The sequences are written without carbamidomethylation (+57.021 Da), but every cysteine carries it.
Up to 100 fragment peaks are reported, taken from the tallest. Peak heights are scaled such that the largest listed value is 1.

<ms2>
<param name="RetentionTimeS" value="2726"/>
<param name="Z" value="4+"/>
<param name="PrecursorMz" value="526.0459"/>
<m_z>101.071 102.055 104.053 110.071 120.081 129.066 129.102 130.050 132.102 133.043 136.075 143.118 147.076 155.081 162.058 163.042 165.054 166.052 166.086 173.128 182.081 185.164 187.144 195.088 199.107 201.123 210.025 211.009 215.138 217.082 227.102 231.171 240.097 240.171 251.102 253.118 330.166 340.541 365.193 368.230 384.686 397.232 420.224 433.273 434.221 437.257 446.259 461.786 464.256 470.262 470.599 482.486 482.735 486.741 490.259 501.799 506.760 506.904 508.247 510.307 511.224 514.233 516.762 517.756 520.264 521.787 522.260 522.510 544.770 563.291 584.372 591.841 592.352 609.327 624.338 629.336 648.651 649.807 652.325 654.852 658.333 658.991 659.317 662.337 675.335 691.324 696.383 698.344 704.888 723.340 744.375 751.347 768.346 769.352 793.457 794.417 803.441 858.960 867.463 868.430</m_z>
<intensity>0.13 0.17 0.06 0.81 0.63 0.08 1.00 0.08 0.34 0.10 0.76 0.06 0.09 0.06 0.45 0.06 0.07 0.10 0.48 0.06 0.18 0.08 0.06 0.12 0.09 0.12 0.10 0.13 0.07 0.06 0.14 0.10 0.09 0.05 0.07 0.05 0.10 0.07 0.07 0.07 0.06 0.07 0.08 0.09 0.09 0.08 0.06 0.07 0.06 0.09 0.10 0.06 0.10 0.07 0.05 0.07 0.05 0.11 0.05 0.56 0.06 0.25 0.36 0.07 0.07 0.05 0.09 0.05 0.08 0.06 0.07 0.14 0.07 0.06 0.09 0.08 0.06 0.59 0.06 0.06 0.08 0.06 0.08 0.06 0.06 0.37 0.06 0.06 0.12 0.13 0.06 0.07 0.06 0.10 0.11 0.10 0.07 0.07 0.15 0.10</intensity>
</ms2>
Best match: KKIVDEAVKHCPTVQHVL (prob. 90%)
Chemical formula: C93H157N27O26S | Precursor error: +1.5 ppm | Intensity explained: 27% | Cleavages seen: 7 of 17 | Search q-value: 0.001 | Protein match: Acetyl-coenzyme A synthetase 2-like, mitochondrial (ACSS1, Q9NUB1) | Protein positions: 232-249 | Neutral mass: 2100.154 Da | Order not fixed by the main ion series: I3-D5, E6-C11, P12-V14
Peak labels:
immonium Q	101.071
immonium E	102.055
immonium H	110.071
b2++	129.102
y1+	132.102
immonium C(cam)	133.043
y2+	231.171
b2-NH3+	240.171
VQH internal	365.193
y3+	368.230
y7++	397.232
prec-NH3++++	521.787
PTVQH internal	563.291
b5+	584.372
b16+++	624.338
b11++	654.852
b6-NH3+	696.383
y7+	793.457
b14++	803.441
b15-NH3++	858.960
b15++	867.463

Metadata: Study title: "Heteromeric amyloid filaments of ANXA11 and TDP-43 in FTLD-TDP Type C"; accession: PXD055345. Origin (species): Homo sapiens. Experimental condition: material: prefrontal cortex, sarkosyl-insoluble filament extract; clinical group: FTLD-TDP type C; extract: sarkosyl-insoluble, chymotrypsin digest; fraction: 1. Proteins were digested with chymotrypsin. Instrument: Q Exactive Plus; fragmentation: HCD.